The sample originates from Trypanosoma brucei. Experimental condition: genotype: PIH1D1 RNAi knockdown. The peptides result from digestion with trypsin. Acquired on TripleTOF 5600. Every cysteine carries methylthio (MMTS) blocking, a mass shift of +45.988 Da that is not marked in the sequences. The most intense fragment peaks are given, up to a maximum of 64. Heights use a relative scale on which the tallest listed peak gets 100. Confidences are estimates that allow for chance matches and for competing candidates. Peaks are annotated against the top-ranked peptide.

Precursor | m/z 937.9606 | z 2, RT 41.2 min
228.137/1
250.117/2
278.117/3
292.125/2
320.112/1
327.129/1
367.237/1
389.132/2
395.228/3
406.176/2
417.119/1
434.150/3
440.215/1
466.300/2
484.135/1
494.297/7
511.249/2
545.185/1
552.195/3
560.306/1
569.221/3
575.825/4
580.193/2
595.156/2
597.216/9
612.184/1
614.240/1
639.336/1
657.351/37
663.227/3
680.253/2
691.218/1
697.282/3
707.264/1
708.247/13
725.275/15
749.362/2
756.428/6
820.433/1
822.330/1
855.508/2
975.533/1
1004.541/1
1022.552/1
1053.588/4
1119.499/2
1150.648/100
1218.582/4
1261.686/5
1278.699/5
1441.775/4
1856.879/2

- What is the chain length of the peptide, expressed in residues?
  18 amino acid residues.

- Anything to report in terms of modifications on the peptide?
  None to report.

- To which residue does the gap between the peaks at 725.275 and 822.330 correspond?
  Difference 97.055, in line with proline (P) (residue mass 97.053).

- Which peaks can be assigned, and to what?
  560.306 y6; 657.351 y7 +P; 756.428 y8 +V; 855.508 y9 +V; 1053.588 y11 +PT; 1150.648 y12 +P; 575.825 y12++; 1278.699 y13 +Q; 1441.775 y14 +Y; 320.112 b3 +CGI; 434.150 b4 +N; 597.216 b5 +Y; 725.275 b6 +Q; 822.330 b7 +P; 1119.499 b10 +PTV; 1218.582 b11 +V; 639.336 y7-H2O; 1261.686 y13-NH3; 417.119 b4-NH3; 580.193 b5-NH3; 707.264 b6-H2O; 708.247 b6-NH3; 569.221 a5; 697.282 a6; 228.137 int(IN); 250.117 int(NY-CO); 278.117 int(NY); 292.125 int(YQ); 327.129 int(PGGD); 395.228 int(PPTV); 406.176 int(NYQ); 440.215 int(PGGDL); 494.297 int(PPTVV); 511.249 int(PGGDLA)

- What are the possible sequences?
    CGINYQPPTVVPGGDLAK	very strong

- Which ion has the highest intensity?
  At m/z 1150.648 the ion is y12, which denotes the last 12 residues (PPTVVPGGDLAK), charge 1+.

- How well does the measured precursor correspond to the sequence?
  theoretical_mz=937.9606; error=0.0 ppm.

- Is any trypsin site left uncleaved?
  Count: 0.

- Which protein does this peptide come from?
  Tubulin alpha chain (TB927.1.2340, Q4GYY5), residues 353 to 370.